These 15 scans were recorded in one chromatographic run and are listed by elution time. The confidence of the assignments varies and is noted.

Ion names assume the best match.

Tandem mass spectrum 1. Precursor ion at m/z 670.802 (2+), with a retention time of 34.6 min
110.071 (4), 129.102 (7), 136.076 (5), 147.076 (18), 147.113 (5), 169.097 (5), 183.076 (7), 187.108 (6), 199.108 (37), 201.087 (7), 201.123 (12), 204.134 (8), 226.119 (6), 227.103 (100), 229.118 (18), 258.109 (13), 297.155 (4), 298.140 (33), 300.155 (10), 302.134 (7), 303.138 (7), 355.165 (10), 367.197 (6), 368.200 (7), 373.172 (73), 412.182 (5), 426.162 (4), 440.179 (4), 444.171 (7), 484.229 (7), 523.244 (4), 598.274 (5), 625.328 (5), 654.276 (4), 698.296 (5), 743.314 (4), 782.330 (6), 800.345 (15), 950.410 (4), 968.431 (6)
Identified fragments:
147.076: y2
373.172: y4
598.274: y7
229.118: b2
300.155: b3
743.314: b8
800.345: b9
968.431: b11
258.109: y3-H2O
355.165: y4-H2O
523.244: y6-H2O
654.276: b7-H2O
782.330: b9-H2O
950.410: b11-H2O
201.123: a2
169.097: PA internal
183.076: EA-H2O internal
199.108: PE-CO internal
201.087: EA internal
226.119: AGP internal
227.103: PE internal
297.155: AGPA internal
298.140: APE internal
Shortlist:
1. VEAEGADAGPAPEAG	90%
Elemental formula: C55H85N15O24 | Calculated mass: 1339.5892 Da | Explained intensity: 80% | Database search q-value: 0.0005 | Precursor neutral mass: 1339.589 Da

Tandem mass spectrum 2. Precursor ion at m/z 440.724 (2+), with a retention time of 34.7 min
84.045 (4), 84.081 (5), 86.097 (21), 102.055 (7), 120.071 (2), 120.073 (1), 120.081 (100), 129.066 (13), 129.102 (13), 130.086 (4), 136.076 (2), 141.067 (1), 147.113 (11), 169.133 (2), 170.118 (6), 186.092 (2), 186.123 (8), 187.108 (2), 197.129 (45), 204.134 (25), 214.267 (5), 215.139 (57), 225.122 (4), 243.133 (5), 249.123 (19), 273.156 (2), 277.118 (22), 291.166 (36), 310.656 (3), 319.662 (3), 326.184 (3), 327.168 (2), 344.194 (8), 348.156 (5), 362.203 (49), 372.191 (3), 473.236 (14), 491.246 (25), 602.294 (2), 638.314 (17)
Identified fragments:
147.113: y1
362.203: b3
491.246: b4
129.102: y1-H2O
130.086: y1-NH3
372.191: y3-H2O
344.194: b3-H2O
473.236: b4-H2O
197.129: LT-H2O internal
215.139: LT internal
84.045: immonium E-H2O
84.081: immonium K-NH3
86.097: immonium L/I
102.055: immonium E
120.081: immonium F
Shortlist:
1. FLTEENK	35%
2. EITGFEGK	5%
Precursor neutral mass: 879.433 Da

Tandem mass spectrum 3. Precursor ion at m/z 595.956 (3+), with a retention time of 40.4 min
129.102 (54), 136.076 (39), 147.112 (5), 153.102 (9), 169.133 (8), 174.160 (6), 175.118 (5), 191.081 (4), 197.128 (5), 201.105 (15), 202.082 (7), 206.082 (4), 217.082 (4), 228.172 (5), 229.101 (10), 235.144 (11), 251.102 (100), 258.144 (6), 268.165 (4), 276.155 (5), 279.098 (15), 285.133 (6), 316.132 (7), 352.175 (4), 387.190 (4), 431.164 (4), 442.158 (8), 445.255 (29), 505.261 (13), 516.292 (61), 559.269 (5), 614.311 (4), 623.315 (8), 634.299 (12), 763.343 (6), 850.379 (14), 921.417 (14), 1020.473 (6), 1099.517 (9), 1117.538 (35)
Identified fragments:
147.112: y1
276.155: y2
505.261: y4
634.299: y5
763.343: y6
850.379: y7
921.417: y8
1020.473: y9
1117.538: y10
559.269: y10(2+)
623.315: y11(2+)
279.098: b2
442.158: b3
129.102: y1-H2O
258.144: y2-H2O
387.190: y3-NH3
1099.517: y10-H2O
614.311: y11-H2O(2+)
251.102: a2
169.133: PV-CO internal
197.128: PV internal
217.082: SE internal
228.172: VK internal
268.165: PVA internal
136.076: immonium Y
Shortlist:
1. DYYVKPVASEETQEK	99%
Elemental formula: C79H120N18O29 | Calculated mass: 1784.8469 Da | Explained intensity: 68% | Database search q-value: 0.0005 | Precursor neutral mass: 1784.846 Da

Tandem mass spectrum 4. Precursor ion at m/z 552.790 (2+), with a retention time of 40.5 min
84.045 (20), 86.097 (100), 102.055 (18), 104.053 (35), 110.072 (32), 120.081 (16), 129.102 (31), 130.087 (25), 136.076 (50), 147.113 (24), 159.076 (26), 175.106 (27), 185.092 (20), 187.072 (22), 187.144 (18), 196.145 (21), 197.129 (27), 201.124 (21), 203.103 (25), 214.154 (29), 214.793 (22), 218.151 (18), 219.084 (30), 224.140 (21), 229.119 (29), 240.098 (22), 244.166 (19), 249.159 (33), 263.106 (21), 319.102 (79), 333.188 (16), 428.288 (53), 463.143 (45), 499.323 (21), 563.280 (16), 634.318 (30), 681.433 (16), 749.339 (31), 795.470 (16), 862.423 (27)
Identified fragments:
333.188: y3
563.280: y5
634.318: y6
749.339: y7
862.423: y8
224.140: b2-H2O
214.154: a2
84.045: immonium E-H2O
86.097: immonium L/I
102.055: immonium E
Shortlist:
1. QLLDATETGR at M+1	99%
Elemental formula: C45H78N14O18 | Calculated mass: 1102.5619 Da | Explained intensity: 27% | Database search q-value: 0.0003 | Precursor neutral mass: 1103.565 Da (M+1 peak)

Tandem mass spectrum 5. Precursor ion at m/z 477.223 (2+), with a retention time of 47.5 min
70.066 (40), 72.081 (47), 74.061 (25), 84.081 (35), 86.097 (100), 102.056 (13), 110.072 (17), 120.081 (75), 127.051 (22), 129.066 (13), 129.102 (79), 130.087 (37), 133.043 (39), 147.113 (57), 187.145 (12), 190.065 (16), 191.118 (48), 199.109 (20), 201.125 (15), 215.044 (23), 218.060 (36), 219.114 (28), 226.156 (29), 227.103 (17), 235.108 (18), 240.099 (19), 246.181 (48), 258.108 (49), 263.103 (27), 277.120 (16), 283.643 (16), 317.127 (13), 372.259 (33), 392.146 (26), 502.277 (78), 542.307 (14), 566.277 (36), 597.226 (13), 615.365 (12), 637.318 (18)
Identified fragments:
147.113: y1
246.181: y2
637.318: y5
218.060: b2
317.127: b3
129.102: y1-H2O
130.087: y1-NH3
133.043: a1
190.065: a2
392.146: DFE internal
72.081: immonium V
84.081: immonium K-NH3
102.056: immonium E
120.081: immonium F
Shortlist:
1. C(cam)GVDFEVK	95%
Elemental formula: C41H64N10O14S | Calculated mass: 952.4324 Da | Explained intensity: 42% | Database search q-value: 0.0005 | Precursor neutral mass: 952.431 Da

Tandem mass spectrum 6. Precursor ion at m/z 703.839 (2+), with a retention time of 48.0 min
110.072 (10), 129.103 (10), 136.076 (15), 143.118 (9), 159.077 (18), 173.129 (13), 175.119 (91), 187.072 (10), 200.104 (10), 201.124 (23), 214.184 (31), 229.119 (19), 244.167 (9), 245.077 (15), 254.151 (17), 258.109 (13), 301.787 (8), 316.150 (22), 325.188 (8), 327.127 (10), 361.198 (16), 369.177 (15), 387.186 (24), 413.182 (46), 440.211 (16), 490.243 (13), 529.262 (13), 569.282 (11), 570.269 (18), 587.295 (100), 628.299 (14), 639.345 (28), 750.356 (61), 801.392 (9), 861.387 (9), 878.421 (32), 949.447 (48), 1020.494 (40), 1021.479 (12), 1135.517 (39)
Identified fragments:
175.119: y1
490.243: y3
587.295: y4
750.356: y5
878.421: y6
949.447: y7
1020.494: y8
1135.517: y9
159.077: b2
387.186: b4
529.262: b6
569.282: y4-H2O
570.269: y4-NH3
861.387: y6-NH3
254.151: b3-H2O
369.177: b4-H2O
440.211: b5-H2O
244.167: a3
173.129: SL-CO internal
187.072: DA internal
200.104: AQ internal
201.124: SL internal
229.119: LD internal
258.109: DAA internal
316.150: SLD internal
413.182: PPW(diox) internal
136.076: immonium Y
Shortlist:
1. ASLDAAQYPPW(diox)R	85%
Elemental formula: C63H91N17O20 | Calculated mass: 1405.6626 Da | Explained intensity: 80% | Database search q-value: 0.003 | Precursor neutral mass: 1405.663 Da

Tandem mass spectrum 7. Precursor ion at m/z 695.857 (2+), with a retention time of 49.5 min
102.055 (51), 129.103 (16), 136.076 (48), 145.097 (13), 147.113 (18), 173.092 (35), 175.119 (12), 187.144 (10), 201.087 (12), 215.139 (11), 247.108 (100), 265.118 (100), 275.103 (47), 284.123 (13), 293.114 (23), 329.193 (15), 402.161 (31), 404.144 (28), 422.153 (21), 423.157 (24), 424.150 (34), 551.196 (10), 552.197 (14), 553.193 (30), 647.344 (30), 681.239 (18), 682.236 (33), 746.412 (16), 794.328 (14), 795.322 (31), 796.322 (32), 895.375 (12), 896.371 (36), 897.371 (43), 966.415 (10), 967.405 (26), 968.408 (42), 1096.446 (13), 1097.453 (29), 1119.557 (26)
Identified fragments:
175.119: y1
647.344: y7
746.412: y8
1119.557: y12
173.092: b2
145.097: a2
Shortlist:
1. TAVGGGW(ox)VSGASVAR	35%
Precursor neutral mass: 1389.699 Da

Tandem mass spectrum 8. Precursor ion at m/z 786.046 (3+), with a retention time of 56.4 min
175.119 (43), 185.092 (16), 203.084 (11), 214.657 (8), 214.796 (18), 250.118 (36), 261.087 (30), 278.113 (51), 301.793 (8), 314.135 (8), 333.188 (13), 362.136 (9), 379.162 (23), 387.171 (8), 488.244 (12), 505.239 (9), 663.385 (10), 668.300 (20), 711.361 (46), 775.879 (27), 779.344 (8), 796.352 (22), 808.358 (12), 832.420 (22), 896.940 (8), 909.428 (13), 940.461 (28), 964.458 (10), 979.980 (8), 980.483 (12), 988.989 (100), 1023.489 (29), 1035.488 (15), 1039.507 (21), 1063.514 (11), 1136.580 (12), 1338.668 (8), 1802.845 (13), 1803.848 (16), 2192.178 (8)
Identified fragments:
175.119: y1
488.244: y4
711.361: y13(2+)
775.879: y14(2+)
832.420: y15(2+)
896.940: y16(2+)
940.461: y17(2+)
988.989: y18(2+)
1039.507: y19(2+)
278.113: b2
379.162: b3
964.458: y8-NH3
1063.514: y9-NH3
979.980: y18-H2O(2+)
980.483: y18-NH3(2+)
261.087: b2-NH3
362.136: b3-NH3
250.118: a2
185.092: PS internal
314.135: PSE internal
Shortlist:
1. NYTPSELEGNAVVSYSRPTDR at M+1	90%
Elemental formula: C100H155N29O37 | Calculated mass: 2354.1139 Da | Explained intensity: 66% | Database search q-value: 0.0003 | Precursor neutral mass: 2355.116 Da (M+1 peak)

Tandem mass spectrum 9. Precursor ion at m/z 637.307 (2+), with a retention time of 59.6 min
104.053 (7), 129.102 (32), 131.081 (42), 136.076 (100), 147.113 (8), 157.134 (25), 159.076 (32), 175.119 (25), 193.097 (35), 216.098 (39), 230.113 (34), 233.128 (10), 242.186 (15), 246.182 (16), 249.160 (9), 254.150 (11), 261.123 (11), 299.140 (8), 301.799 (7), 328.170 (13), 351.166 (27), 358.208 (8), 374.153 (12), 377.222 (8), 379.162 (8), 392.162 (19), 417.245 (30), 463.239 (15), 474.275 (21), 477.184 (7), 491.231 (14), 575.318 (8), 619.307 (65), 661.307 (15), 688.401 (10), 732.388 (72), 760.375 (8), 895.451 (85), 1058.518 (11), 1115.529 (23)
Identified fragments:
175.119: y1
417.245: y3
619.307: y5
732.388: y6
895.451: y7
1058.518: y8
1115.529: y9
159.076: b2
216.098: b3
379.162: b4
131.081: a2
351.166: a4
136.076: immonium Y
Shortlist:
1. SAGYYLSDLER	99%
Elemental formula: C56H84N14O20 | Calculated mass: 1272.5986 Da | Explained intensity: 59% | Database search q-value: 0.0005 | Precursor neutral mass: 1272.599 Da

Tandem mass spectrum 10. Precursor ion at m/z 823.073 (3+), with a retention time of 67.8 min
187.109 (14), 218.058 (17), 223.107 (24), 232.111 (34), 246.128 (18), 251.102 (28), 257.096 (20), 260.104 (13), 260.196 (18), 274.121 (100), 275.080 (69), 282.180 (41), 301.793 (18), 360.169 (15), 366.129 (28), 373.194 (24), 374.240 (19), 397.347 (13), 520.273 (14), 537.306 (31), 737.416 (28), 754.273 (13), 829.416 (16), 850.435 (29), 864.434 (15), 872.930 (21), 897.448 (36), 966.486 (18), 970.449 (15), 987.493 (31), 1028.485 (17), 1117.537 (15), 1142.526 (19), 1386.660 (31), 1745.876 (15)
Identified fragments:
260.196: y2
850.435: y7
987.493: y8
1386.660: y12
829.416: y15(2+)
872.930: y16(2+)
274.121: b2
373.194: b3
246.128: a2
Shortlist:
1. LC(cam)VYSVSGTLGNVEHGNQYQIK at M+1	90%
Elemental formula: C107H168N30O35S | Calculated mass: 2465.2009 Da | Explained intensity: 33% | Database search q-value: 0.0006 | Precursor neutral mass: 2466.197 Da (M+1 peak)

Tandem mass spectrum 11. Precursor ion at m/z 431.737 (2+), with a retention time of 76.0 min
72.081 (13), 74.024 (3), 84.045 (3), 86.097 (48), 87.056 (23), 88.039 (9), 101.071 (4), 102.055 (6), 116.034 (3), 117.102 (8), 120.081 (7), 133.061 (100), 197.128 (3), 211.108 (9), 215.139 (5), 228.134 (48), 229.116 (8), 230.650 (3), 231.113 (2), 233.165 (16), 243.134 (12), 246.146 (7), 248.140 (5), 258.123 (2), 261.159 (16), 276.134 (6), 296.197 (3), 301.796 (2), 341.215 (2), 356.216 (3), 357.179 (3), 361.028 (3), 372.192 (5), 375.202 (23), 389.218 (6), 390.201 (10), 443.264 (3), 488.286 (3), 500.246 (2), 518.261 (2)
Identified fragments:
133.061: y1
246.146: y2
228.134: b2
375.202: b3
488.286: b4
116.034: y1-NH3
229.116: y2-NH3
357.179: y3-H2O
211.108: b2-NH3
215.139: LE-CO internal
233.165: FL-CO internal
243.134: LE internal
248.140: QF-CO internal
261.159: FL internal
276.134: QF internal
356.216: LEL internal
372.192: FLE-H2O internal
389.218: QFL internal
390.201: FLE internal
518.261: QFLE internal
72.081: immonium V
84.045: immonium E-H2O
86.097: immonium L/I
87.056: immonium N
101.071: immonium Q
102.055: immonium E
120.081: immonium F
Shortlist:
1. VQFLELN	95%
Elemental formula: C40H63N9O12 | Calculated mass: 861.4596 Da | Explained intensity: 89% | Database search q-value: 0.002 | Precursor neutral mass: 861.459 Da

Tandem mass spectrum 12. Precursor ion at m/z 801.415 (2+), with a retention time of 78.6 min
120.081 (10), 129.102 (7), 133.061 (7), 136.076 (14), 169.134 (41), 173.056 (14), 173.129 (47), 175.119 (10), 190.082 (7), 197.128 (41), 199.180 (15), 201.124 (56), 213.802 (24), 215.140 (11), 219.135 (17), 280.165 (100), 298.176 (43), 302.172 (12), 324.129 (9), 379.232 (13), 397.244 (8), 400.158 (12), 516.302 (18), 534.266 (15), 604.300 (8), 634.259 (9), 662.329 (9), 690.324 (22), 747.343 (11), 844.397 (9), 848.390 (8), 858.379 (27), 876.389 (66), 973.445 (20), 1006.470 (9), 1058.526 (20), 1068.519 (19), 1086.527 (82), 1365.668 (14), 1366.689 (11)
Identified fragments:
219.135: y2
516.302: y5
690.324: b5
747.343: b6
876.389: b7
973.445: b8
1086.527: b9
201.124: y2-H2O
302.172: y3-H2O
858.379: b7-H2O
1068.519: b9-H2O
215.140: a2
662.329: a5
848.390: a7
1058.526: a9
169.134: PV-CO internal
197.128: PV internal
280.165: PVT-H2O internal
298.176: PVT internal
324.129: HGE internal
397.244: PVTV internal
120.081: immonium F
136.076: immonium Y
Shortlist:
1. EIYFHGEPIPVTVT	90%
Elemental formula: C76H112N16O22 | Calculated mass: 1600.8137 Da | Explained intensity: 74% | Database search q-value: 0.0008 | Precursor neutral mass: 1600.815 Da

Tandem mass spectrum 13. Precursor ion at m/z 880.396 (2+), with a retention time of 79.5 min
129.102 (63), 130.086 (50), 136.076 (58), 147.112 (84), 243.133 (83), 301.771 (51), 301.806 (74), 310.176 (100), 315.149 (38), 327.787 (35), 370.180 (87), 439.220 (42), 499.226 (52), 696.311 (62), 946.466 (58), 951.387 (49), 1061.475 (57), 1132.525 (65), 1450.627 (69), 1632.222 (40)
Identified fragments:
147.112: y1
310.176: y2
439.220: y3
696.311: y5
946.466: y7
1061.475: y8
1132.525: y9
370.180: b3
499.226: b4
951.387: b8
1450.627: b12
129.102: y1-H2O
130.086: y1-NH3
243.133: LE internal
136.076: immonium Y
Shortlist:
1. C(pyrocam)ILEEADHLQEEYK	70%
Precursor neutral mass: 1758.777 Da

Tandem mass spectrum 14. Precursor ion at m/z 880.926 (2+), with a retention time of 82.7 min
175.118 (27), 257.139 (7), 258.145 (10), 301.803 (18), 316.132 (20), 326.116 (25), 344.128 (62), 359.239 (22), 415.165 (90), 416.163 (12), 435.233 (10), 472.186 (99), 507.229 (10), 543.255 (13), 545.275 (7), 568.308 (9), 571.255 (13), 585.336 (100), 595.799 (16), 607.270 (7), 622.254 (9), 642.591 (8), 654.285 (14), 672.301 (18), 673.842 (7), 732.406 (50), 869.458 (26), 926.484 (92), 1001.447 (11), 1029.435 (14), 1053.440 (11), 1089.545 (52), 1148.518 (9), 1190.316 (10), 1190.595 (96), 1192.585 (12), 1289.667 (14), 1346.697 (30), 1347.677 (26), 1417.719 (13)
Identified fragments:
175.118: y1
359.239: y3
585.336: y5
732.406: y6
869.458: y7
926.484: y8
1089.545: y9
545.275: y9(2+)
1190.595: y10
595.799: y10(2+)
1289.667: y11
1346.697: y12
673.842: y12(2+)
1417.719: y13
344.128: b3
415.165: b4
472.186: b5
571.255: b6
672.301: b7
1029.435: b10
568.308: y5-NH3
326.116: b3-H2O
654.285: b7-H2O
316.132: a3
543.255: a6
1001.447: a10
258.145: GVT internal
Shortlist:
1. C(pyrocam)SIAGVTYGHFPELAR	70%
Precursor neutral mass: 1759.837 Da

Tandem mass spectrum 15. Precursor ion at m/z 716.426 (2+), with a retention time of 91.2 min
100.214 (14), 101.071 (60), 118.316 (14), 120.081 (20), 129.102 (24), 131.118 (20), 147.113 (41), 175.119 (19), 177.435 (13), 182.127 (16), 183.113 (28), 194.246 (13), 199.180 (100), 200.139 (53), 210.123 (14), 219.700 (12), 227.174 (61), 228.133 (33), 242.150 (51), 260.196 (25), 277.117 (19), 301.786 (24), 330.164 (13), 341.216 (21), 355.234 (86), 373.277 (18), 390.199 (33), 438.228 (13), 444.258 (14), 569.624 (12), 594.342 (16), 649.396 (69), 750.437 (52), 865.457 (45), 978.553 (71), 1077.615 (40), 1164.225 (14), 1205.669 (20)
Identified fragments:
147.113: y1
260.196: y2
373.277: y3
649.396: y5
750.437: y6
865.457: y7
978.553: y8
1077.615: y9
1205.669: y10
227.174: b2
355.234: b3
129.102: y1-H2O
594.342: y10-H2O(2+)
199.180: a2
200.139: QV-CO internal
228.133: QV internal
242.150: LQ internal
277.117: P(ox)Y internal
330.164: LDT internal
341.216: LQV internal
390.199: P(ox)YL internal
101.071: immonium Q
Shortlist:
1. LLQVLDTP(ox)YLLK	75%
Precursor neutral mass: 1430.837 Da

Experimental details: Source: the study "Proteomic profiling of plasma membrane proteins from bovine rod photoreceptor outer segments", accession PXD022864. The study's record names Bos taurus and Mus musculus. Sample conditions: material: retina serial section; section number: 2. Protein cleavage by trypsin. Instrument = Q Exactive HF; fragmentation = HCD.